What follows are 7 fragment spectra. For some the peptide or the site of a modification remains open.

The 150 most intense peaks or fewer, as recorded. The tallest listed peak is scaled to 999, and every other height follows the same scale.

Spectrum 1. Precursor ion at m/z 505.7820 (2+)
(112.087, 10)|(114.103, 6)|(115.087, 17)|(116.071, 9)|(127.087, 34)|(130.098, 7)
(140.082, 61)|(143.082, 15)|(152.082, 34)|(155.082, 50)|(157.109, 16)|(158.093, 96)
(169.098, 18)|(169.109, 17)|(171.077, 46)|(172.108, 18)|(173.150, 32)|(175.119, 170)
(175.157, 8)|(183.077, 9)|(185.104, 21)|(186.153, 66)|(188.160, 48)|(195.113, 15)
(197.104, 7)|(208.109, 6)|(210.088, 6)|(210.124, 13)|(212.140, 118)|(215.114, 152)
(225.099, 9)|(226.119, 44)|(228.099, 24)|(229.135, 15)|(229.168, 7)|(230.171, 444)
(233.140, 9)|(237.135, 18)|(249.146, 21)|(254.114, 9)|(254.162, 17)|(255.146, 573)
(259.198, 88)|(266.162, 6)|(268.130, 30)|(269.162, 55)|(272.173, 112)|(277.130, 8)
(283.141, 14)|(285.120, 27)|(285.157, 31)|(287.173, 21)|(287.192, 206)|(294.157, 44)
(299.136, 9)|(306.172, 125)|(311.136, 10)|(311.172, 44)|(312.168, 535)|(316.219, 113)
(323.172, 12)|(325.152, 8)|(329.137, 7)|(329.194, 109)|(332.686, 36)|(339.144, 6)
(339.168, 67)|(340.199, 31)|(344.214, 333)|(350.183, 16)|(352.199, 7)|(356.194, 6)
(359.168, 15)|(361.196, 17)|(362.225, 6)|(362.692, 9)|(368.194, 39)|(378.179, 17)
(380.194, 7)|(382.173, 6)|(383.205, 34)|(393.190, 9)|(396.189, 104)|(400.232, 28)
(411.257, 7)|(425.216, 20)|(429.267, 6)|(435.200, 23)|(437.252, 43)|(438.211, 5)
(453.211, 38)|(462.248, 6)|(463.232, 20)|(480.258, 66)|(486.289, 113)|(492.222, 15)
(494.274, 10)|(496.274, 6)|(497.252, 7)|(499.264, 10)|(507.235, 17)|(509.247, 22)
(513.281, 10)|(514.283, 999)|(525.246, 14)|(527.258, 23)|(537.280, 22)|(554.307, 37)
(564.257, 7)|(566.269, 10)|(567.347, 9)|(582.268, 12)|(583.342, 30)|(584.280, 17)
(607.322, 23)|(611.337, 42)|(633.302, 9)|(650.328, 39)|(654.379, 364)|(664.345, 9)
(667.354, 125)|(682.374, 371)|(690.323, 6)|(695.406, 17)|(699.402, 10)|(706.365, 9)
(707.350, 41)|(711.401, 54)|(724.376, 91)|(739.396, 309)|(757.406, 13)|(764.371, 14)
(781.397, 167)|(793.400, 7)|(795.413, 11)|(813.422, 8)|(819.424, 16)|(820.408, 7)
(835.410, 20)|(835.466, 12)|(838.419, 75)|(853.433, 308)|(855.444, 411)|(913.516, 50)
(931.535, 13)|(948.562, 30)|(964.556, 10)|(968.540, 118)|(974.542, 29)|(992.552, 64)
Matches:
#1 [TMT6plex]-GGP[Oxidation]GPAGPR - 75%
Assignments: 112.087 (Imm-R-NH3) | 127.087 (int. GP-CO) | 143.082 (int. GP[Oxidation]-CO) | 155.082 (int. GP) | 157.109 (y1-H2O) | 158.093 (y1-NH3) | 169.098 (int. PA) | 171.077 (int. GP[Oxidation]) | 175.119 (y1) | 226.119 (int. GPA) | 228.099 (int. GP[Oxidation]G) | 230.171 (tag ion) | 249.146 (y5^2) | 254.162 (y2-H2O) | 255.146 (y2-NH3) | 259.198 (a1) | 268.130 (int. P[Oxidation]GP) | 272.173 (y2) | 283.141 (int. GPAG) | 287.192 (b1) | 312.168 (y3-NH3) | 316.219 (a2) | 323.172 (int. PAGP) | 325.152 (int. GP[Oxidation]GP) | 329.194 (y3) | 339.168 (int. P[Oxidation]GPA) | 344.214 (b2) | 362.692 (y8^2) | 383.205 (y4-NH3) | 396.189 (int. P[Oxidation]GPAG) | 400.232 (y4) | 429.267 (a3) | 480.258 (y5-NH3) | 486.289 (a4) | 496.274 (b4-H2O) | 514.283 (b4) | 537.280 (y6-NH3) | 554.307 (y6) | 583.342 (a5) | 611.337 (b5) | 650.328 (y7-NH3) | 654.379 (a6) | 667.354 (y7) | 682.374 (b6) | 707.350 (y8-NH3) | 711.401 (a7) | 724.376 (y8) | 739.396 (b7)

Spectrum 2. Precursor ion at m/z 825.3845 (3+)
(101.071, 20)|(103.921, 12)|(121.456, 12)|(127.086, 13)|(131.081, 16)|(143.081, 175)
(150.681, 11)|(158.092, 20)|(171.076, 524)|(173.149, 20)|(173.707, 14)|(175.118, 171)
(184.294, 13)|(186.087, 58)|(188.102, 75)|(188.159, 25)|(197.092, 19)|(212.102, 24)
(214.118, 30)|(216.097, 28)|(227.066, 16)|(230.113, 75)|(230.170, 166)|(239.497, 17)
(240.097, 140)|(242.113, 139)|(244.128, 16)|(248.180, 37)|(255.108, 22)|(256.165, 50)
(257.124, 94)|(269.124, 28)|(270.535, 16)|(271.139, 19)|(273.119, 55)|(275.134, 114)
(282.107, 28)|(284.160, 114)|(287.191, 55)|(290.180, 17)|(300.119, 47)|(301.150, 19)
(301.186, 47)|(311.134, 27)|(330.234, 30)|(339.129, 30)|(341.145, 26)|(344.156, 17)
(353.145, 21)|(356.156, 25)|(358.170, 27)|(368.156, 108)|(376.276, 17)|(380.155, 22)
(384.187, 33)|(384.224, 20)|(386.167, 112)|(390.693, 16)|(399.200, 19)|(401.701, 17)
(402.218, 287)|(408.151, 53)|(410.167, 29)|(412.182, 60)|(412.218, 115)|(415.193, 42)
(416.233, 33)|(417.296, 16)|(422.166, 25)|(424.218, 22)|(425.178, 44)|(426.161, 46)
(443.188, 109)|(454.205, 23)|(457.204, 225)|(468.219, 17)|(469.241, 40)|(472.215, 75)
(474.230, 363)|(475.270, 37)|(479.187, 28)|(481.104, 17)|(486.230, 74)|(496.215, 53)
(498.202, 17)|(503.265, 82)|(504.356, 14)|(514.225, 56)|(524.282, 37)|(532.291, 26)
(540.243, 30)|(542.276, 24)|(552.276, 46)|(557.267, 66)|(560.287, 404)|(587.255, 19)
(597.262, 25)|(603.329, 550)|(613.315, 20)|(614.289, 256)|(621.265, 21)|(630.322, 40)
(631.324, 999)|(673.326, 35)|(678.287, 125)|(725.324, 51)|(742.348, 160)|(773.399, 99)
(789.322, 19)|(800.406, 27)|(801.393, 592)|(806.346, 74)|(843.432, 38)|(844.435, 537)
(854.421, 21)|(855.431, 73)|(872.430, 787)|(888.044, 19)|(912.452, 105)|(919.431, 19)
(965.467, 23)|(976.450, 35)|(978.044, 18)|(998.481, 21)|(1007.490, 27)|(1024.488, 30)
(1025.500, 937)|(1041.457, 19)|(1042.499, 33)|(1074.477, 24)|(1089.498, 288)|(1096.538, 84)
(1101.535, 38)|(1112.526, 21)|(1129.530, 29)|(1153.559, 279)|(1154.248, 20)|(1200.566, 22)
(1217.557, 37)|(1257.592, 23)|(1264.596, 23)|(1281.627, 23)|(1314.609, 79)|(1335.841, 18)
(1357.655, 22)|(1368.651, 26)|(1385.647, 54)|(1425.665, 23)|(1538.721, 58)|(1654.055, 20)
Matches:
#1 [TMT6plex]-GDTGAP[Oxidation]GAP[Oxidation]GSQGAP[Oxidation]GLQGM[Oxidation]P[Oxidation]GER - 75%
Assignments: 101.071 (Imm-Q) | 143.081 (int. P[Oxidation]G-CO) | 158.092 (y1-NH3) | 171.076 (int. P[Oxidation]G) | 175.118 (y1) | 186.087 (int. QG) | 188.102 (int. SQ-CO) | 212.102 (int. TGA-H2O) | 216.097 (int. SQ) | 230.113 (int. TGA) | 230.170 (tag ion) | 242.113 (int. GAP[Oxidation]) | 255.108 (int. GSQ-H2O) | 257.124 (int. QGA) | 273.119 (int. GSQ) | 282.107 (int. P[Oxidation]GE-H2O) | 284.160 (int. P[Oxidation]GL) | 287.191 (b1) | 300.119 (int. P[Oxidation]GE) | 311.134 (y5^2) | 344.156 (y3-NH3) | 386.167 (int. P[Oxidation]GSQ) | 402.218 (b2) | 412.182 (int. P[Oxidation]GAP[Oxidation]G) | 412.218 (int. P[Oxidation]GLQ) | 443.188 (int. P[Oxidation]GSQG) | 457.204 (y4-NH3) | 469.241 (int. P[Oxidation]GLQG) | 474.230 (y4) | 475.270 (a3) | 503.265 (b3) | 514.225 (int. P[Oxidation]GSQGA) | 532.291 (a4) | 542.276 (b4-H2O) | 557.267 (y5-CH4SO) | 560.287 (b4) | 603.329 (a5) | 613.315 (b5-H2O) | 614.289 (y6-CH4SO) | 621.265 (y5) | 631.324 (b5) | 678.287 (y6) | 742.348 (y7-CH4SO) | 773.399 (a7) | 789.322 (y7-NH3) | 801.393 (b7) | 806.346 (y7) | 844.435 (a8) | 854.421 (b8-H2O) | 855.431 (y8-CH4SO) | 872.430 (b8) | 912.452 (y9-CH4SO) | 919.431 (y8) | 976.450 (y9) | 1024.488 (b10-H2O) | 1025.500 (y10-CH4SO) | 1042.499 (b10) | 1089.498 (y10) | 1096.538 (y11-CH4SO) | 1101.535 (a11) | 1129.530 (b11) | 1153.559 (y12-CH4SO) | 1217.557 (y12) | 1257.592 (b12) | 1314.609 (b13) | 1357.655 (a14) | 1368.651 (y14-CH4SO) | 1385.647 (b14) | 1425.665 (y15-CH4SO) | 1538.721 (y16-CH4SO)

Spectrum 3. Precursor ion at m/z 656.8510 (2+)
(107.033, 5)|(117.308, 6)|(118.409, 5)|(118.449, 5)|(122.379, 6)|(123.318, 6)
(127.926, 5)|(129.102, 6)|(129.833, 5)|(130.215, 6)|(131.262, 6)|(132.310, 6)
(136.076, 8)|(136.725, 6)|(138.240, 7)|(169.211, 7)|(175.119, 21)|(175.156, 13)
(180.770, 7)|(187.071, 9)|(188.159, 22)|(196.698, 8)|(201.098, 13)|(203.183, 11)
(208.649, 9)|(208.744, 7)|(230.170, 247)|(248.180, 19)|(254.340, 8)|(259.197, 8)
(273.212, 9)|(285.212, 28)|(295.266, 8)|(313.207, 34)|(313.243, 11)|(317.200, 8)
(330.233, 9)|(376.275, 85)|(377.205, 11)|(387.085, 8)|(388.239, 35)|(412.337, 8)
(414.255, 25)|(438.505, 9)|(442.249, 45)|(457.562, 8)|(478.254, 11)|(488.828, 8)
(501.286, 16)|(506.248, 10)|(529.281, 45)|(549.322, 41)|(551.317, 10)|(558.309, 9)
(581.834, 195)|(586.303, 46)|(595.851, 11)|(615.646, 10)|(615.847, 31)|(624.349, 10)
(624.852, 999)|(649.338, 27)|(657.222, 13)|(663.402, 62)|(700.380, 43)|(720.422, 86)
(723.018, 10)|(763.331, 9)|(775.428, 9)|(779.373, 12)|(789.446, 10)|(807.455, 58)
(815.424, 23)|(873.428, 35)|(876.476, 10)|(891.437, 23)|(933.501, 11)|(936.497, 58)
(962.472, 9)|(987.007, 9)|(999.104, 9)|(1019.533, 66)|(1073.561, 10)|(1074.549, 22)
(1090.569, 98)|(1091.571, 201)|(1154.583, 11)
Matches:
#1 [TMT6plex]-M[Oxidation]ESGPW[Trp->Kynurenin]K[TMT6plex] - 40%
Assignments: 230.170 (tag ion) | 376.275 (y1) | 377.205 (b1) | 442.249 (b2-CH4SO) | 478.254 (a2) | 506.248 (b2) | 529.281 (b3-CH4SO) | 549.322 (y2-NH3) | 586.303 (b4-CH4SO) | 624.852 (precursor-CH4SO^2) | 663.402 (y3) | 720.422 (y4) | 789.446 (y5-H2O) | 807.455 (y5) | 873.428 (b6-CH4SO) | 936.497 (y6)

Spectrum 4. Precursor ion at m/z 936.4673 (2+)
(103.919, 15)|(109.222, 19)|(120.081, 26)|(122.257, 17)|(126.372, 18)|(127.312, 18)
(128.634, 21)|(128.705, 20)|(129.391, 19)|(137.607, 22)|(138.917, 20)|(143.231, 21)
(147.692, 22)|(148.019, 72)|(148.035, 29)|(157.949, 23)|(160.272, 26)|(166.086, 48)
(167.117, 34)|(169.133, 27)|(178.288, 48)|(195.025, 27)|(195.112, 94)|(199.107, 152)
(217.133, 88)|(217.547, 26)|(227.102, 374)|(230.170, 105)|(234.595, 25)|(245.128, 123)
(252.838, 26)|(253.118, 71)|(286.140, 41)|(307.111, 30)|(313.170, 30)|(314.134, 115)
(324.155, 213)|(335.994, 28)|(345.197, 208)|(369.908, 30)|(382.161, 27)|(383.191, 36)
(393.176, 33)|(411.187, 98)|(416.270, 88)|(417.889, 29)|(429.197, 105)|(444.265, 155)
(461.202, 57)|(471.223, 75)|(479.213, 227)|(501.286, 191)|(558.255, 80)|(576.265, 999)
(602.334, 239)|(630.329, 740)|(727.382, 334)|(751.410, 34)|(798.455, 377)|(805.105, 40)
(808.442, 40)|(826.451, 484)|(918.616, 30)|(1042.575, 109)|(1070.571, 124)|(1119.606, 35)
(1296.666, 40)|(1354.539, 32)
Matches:
#1 [TMT6plex]-DVGEPVPFPEPPESF - 99%
Modified residues: a TMT 6/10/11-plex tag on the N-terminus | Specificity: one end was not made by the enzyme
Assignments: 120.081 (Imm-F) | 166.086 (y1) | 167.117 (int. PP-CO) | 195.112 (int. PP) | 199.107 (int. EP-CO) | 217.133 (int. PF-CO) | 227.102 (int. EP) | 230.170 (tag ion) | 245.128 (int. PF) | 253.118 (y2) | 286.140 (int. VGE) | 314.134 (int. PES) | 324.155 (int. PEP) | 345.197 (b1) | 382.161 (y3) | 383.191 (int. VGEP) | 411.187 (int. PPES) | 416.270 (a2) | 444.265 (b2) | 461.202 (y4-H2O) | 471.223 (int. PFPE) | 479.213 (y4) | 501.286 (b3) | 558.255 (y5-H2O) | 576.265 (y5) | 602.334 (a4) | 630.329 (b4) | 727.382 (b5) | 798.455 (a6) | 808.442 (b6-H2O) | 826.451 (b6) | 1042.575 (a8) | 1070.571 (b8) | 1296.666 (b10)

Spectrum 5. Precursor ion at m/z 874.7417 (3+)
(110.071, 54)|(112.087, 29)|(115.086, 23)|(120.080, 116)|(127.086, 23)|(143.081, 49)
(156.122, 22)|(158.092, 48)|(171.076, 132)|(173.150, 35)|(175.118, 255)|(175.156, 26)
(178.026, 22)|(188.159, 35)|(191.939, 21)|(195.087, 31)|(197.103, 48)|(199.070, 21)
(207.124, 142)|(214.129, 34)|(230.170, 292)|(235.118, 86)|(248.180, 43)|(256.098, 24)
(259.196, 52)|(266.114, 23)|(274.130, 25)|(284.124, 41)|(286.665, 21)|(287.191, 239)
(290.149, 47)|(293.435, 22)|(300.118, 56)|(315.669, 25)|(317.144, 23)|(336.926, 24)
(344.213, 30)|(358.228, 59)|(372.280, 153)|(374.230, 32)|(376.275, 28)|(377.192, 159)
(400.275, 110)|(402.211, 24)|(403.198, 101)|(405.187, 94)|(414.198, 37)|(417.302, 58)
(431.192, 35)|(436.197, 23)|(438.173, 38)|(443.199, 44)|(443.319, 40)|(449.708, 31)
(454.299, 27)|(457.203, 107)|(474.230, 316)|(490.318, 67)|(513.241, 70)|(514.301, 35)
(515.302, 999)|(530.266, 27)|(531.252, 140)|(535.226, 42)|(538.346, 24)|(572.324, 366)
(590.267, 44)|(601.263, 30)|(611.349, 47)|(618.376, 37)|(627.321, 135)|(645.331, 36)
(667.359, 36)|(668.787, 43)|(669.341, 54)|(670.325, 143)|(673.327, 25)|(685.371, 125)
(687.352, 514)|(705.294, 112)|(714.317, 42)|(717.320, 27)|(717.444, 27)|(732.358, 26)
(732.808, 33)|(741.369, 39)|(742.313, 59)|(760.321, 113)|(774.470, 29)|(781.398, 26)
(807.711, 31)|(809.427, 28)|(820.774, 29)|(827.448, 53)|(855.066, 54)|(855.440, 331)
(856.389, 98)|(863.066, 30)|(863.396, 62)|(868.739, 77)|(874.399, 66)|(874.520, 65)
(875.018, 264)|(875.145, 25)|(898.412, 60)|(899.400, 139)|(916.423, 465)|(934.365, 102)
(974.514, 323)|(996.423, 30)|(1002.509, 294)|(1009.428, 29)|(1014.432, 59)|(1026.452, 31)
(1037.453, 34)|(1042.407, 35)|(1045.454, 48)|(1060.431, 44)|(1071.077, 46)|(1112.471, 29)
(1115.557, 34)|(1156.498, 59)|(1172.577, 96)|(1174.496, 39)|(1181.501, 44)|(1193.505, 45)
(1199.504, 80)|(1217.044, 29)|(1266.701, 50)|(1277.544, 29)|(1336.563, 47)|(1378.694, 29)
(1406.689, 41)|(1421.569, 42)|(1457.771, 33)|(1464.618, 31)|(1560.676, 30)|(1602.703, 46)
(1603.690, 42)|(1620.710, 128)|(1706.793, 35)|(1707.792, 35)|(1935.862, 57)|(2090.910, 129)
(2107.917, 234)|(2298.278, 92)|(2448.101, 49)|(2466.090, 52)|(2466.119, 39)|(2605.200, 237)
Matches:
#1 [TMT6plex]-GLDGP[Oxidation]P[Oxidation]GFP[Oxidation]GPHGQDGGDGRP[Oxidation]GER - 75%
Assignments: 110.071 (Imm-H) | 112.087 (Imm-R-NH3) | 120.080 (Imm-F) | 143.081 (int. GP[Oxidation]-CO) | 158.092 (y1-NH3) | 171.076 (int. GP[Oxidation]) | 175.118 (y1) | 195.087 (int. HG) | 207.124 (int. PH-CO) | 214.129 (int. GR) | 230.170 (tag ion) | 235.118 (int. PH) | 259.196 (a1) | 284.124 (int. GP[Oxidation]P[Oxidation]) | 287.191 (b1) | 300.118 (int. P[Oxidation]GE) | 315.669 (y5^2) | 372.280 (a2) | 400.275 (b2) | 405.187 (int. P[Oxidation]GPH) | 431.192 (int. P[Oxidation]P[Oxidation]GF) | 438.173 (int. HGQD) | 449.708 (y9-H2O^2) | 457.203 (y4-NH3) | 474.230 (y4) | 515.302 (b3) | 535.226 (int. PHGQD) | 572.324 (b4) | 590.267 (int. P[Oxidation]GPHGQ) | 601.263 (int. P[Oxidation]P[Oxidation]GFP[Oxidation]G) | 667.359 (b5-H2O) | 668.787 (y13-NH3^2) | 669.341 (y6-H2O) | 670.325 (y6-NH3) | 685.371 (b5) | 687.352 (y6) | 732.358 (b13^2) | 827.448 (a7) | 855.440 (b7) | 868.739 (precursor-H2O^3) | 898.412 (y9-H2O) | 899.400 (y9-NH3) | 916.423 (y9) | 974.514 (a8) | 1002.509 (b8) | 1014.432 (y10-NH3) | 1045.454 (y21-H2O^2) | 1115.557 (b9) | 1172.577 (b10) | 1199.504 (y12-NH3) | 1336.563 (y13-NH3) | 1378.694 (a12) | 1406.689 (b12) | 1602.703 (y16-H2O) | 1620.710 (y16) | 1706.793 (b15) | 1707.792 (b15 13C) | 1935.862 (b18) | 2107.917 (y21) | 2448.101 (b23)

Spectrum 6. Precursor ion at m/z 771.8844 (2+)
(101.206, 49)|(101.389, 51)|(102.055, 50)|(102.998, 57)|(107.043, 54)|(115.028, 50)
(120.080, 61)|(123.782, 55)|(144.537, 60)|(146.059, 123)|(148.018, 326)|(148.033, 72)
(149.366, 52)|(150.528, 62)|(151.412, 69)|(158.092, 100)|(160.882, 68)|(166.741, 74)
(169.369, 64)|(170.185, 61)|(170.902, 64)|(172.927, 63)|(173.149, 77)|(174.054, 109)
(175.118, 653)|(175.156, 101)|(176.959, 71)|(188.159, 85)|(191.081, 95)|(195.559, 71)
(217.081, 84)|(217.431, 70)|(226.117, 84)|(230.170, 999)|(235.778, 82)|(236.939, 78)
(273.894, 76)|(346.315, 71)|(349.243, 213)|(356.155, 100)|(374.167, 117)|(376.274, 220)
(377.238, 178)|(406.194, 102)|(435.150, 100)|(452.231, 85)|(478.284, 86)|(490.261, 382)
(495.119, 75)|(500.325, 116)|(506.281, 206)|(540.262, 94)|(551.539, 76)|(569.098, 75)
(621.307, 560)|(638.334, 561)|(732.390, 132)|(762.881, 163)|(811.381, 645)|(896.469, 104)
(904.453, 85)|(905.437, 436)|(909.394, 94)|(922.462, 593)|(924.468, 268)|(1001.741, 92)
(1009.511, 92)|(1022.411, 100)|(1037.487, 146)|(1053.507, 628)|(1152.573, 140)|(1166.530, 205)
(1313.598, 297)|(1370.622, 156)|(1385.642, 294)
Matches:
#1 [TMT6plex]-FEDW[Trp->Kynurenin]LEVSER - 90%
Modified residues: a TMT 6/10/11-plex tag on the N-terminus and oxidation to kynurenine on W4
Assignments: 102.055 (Imm-E) | 120.080 (Imm-F) | 158.092 (y1-NH3) | 175.118 (y1) | 217.081 (int. SE) | 230.170 (tag ion) | 349.243 (a1) | 374.167 (y3-NH3) | 377.238 (b1) | 435.150 (int. EDW[Trp->Kynurenin]) | 478.284 (a2) | 490.261 (y4) | 506.281 (b2) | 621.307 (b3) | 732.390 (y6) | 762.881 (precursor-H2O^2) | 811.381 (b4) | 896.469 (a5) | 904.453 (y7-H2O) | 905.437 (y7-NH3) | 922.462 (y7) | 924.468 (b5) | 1037.487 (y8) | 1053.507 (b6) | 1152.573 (b7) | 1166.530 (y9)

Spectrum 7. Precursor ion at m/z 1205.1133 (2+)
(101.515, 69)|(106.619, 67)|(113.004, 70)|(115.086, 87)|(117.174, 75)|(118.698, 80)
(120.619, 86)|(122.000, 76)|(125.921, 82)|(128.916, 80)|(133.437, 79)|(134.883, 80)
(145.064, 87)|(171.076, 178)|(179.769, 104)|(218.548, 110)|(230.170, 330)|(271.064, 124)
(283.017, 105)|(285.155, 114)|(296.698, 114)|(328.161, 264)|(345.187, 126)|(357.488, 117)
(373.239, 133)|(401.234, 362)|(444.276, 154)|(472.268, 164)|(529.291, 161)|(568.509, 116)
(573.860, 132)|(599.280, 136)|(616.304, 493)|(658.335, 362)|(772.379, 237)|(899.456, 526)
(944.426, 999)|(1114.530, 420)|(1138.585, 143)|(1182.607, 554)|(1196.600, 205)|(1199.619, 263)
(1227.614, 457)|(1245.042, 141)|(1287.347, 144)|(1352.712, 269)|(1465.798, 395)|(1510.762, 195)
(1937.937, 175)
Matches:
#1 [TMT6plex]-GNAGENGDIGLP[Oxidation]GLP[Oxidation]GLP[Oxidation]GTP[Oxidation]GR - 70%
Assignments: 171.076 (int. P[Oxidation]G) | 230.170 (tag ion) | 328.161 (y3-NH3) | 345.187 (y3) | 373.239 (a2) | 401.234 (b2) | 444.276 (a3) | 472.268 (b3) | 529.291 (b4) | 599.280 (y6-NH3) | 616.304 (y6) | 658.335 (b5) | 772.379 (b6) | 899.456 (y9) | 944.426 (b8) | 1114.530 (b10) | 1182.607 (y12) | 1196.600 (precursor-NH3^2) | 1199.619 (a11) | 1227.614 (b11) | 1352.712 (y14) | 1465.798 (y15) | 1510.762 (b14) | 1937.937 (y20)

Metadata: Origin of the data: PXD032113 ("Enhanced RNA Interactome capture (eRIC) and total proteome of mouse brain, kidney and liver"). The sample was obtained from Mus musculus. Ex vivo enhanced RNA interactome capture (eRIC) was used to define the RNA-bound proteomes of mouse brain, kidney and liver, comparing UV-crosslinked organ cryosections with non-crosslinked controls and with the total proteome input. Organ cryosections UV-crosslinked (254 nm) or not, lysed, poly(A) RNPs captured on LNA2.T beads and RNase-eluted; SP3 digestion, TMT10plex labelling, high-pH fractionation; nano-LC C18 on Orbitrap Fusion Lumos, positive DDA. enzyme=trypsin. Source instrument: Orbitrap Fusion Lumos.